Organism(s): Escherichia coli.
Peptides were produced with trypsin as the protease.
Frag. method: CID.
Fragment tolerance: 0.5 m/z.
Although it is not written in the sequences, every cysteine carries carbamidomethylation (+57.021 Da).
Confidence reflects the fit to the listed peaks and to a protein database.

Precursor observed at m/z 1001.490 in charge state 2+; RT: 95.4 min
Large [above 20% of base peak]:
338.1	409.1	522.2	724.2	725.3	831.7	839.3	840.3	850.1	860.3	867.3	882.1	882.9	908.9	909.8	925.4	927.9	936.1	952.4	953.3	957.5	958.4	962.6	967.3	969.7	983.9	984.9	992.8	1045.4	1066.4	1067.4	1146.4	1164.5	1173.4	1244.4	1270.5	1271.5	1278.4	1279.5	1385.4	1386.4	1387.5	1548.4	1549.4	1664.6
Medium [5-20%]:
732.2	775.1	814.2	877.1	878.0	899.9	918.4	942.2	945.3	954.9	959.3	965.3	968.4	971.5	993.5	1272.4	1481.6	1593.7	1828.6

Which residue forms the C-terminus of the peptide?
Arginine, R.

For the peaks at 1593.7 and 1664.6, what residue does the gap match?
The gap is 70.9, which matches alanine (A), residue mass 71.0.

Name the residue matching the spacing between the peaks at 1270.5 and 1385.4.
Delta = 114.9; match: aspartate (D) (residue mass 115.0).

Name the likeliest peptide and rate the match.
LAVGLYDGM[Oxidation]NLDW[Oxidation]LAYR 0.90

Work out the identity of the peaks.
y2: 338.1
y3: 409.1
y4: 522.2
y5: 724.2
y5 M+1: 725.3
b7: 732.2
y13++: 831.7
y6: 839.3
y14++: 860.3
y15++: 909.8
b9-H2O: 918.4
b9 or y16-H2O++: 936.1
y7: 952.4
precursor-H2O++: 992.8
y8: 1066.4
b11-NH3: 1146.4
y10: 1270.5
y10 M+1: 1271.5
b12: 1278.4
b12 M+1: 1279.5
y11: 1385.4
y12: 1548.4
b14: 1593.7
b15: 1664.6